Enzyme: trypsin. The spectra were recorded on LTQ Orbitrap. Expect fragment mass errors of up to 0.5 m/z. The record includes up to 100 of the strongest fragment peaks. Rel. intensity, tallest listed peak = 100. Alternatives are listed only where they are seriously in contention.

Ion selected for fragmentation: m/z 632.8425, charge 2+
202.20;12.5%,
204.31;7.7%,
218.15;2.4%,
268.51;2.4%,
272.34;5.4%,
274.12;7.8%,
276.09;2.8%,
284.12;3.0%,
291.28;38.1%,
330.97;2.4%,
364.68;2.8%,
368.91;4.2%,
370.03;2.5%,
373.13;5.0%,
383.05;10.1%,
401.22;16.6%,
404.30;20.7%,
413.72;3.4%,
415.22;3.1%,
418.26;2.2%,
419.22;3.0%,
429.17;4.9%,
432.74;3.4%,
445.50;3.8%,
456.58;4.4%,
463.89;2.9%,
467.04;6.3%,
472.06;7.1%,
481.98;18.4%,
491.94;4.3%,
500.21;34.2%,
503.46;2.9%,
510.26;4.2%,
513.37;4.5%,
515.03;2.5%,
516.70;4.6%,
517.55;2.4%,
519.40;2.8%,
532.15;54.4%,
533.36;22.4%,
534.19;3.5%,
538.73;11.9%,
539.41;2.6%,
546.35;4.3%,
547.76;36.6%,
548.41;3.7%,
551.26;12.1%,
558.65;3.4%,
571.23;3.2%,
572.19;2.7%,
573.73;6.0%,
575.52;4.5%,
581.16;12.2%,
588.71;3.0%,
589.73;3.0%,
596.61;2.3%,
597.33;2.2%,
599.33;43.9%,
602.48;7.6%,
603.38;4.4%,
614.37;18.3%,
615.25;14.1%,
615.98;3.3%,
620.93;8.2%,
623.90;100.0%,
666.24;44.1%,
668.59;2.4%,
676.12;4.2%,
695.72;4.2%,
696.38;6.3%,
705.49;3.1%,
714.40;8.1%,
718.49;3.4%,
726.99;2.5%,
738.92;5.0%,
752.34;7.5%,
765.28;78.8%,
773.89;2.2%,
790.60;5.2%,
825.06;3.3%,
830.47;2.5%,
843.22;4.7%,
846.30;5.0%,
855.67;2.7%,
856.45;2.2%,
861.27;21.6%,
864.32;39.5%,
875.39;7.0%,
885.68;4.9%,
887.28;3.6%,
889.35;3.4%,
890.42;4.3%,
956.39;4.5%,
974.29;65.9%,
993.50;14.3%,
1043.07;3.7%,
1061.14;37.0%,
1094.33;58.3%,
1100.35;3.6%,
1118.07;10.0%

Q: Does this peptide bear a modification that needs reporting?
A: Modifications to report: none.

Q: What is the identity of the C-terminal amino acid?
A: K, lysine.

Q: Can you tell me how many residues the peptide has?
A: 12 amino acid residues.

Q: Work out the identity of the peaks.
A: 291.28: y3 +SGK, 404.30: y4 +I, 551.26: y5 +F, 666.24: y6 +D, 765.28: y7 +V, 864.32: y8 +V, 993.50: y9 +E, 1094.33: y10 +T, 547.76: y10^2+, 401.22: b4, 500.21: b5 +V, 599.33: b6 +V, 714.40: b7 +D, 861.27: b8 +F, 974.29: b9 +I, 538.73: y10-H2O^2+, 481.98: b5-H2O, 581.16: b6-H2O, 696.38: b7-H2O, 956.39: b9-H2O, 373.13: a4, 383.05: b4-H2O or y7^2+, 623.90: precursor-H2O^2+

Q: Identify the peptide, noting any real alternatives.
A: AVTEVVDFISGK, firm, 99%

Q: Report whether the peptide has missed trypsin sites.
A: None present.

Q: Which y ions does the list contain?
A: y3, y4, y5, y6, y7, y8, y9 and y10.